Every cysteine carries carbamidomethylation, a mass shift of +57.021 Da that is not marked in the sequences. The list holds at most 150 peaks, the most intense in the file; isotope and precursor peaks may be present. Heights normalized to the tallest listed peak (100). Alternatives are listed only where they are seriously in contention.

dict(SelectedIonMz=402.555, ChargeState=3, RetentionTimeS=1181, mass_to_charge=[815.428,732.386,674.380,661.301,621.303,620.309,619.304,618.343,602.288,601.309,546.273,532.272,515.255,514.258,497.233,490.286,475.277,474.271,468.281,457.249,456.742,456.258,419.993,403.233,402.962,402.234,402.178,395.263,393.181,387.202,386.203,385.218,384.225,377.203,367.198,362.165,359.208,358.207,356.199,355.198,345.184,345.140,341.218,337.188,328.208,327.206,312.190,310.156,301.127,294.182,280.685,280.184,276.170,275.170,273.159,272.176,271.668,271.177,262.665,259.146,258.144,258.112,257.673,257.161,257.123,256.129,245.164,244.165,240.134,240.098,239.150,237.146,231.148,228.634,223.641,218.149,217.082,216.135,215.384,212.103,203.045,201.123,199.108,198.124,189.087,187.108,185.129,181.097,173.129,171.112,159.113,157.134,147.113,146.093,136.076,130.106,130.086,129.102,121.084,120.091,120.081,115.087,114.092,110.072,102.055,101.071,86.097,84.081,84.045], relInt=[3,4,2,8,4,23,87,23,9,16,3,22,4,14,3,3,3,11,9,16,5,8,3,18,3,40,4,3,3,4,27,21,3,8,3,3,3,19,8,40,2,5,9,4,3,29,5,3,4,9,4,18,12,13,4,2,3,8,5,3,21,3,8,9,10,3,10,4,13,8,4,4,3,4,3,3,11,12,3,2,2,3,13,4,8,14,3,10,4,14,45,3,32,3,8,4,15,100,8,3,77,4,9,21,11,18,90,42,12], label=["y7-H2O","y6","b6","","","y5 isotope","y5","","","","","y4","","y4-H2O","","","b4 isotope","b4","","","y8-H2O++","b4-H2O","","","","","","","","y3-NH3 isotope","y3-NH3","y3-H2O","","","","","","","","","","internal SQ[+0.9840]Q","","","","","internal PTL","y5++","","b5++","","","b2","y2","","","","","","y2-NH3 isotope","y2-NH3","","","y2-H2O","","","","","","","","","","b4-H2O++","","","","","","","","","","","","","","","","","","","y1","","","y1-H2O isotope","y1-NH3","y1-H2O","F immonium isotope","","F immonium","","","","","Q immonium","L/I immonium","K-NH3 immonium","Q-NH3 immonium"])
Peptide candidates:
- FKPTLSQ[+0.9840]QQK - 0.90
- FKPTLSQQ[+0.9840]QK - 0.05
The doubt is over which residue is modified.
Modified residues: deamidation on Q7 | Intensity explained: 53% | Cleavages seen: 6 of 9 | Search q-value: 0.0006 | Precursor neutral mass: 1204.643 Da

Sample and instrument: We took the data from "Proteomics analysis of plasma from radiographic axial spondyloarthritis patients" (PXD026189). Source species: Homo sapiens. Protease used: trypsin. The spectra were recorded on Q Exactive HF.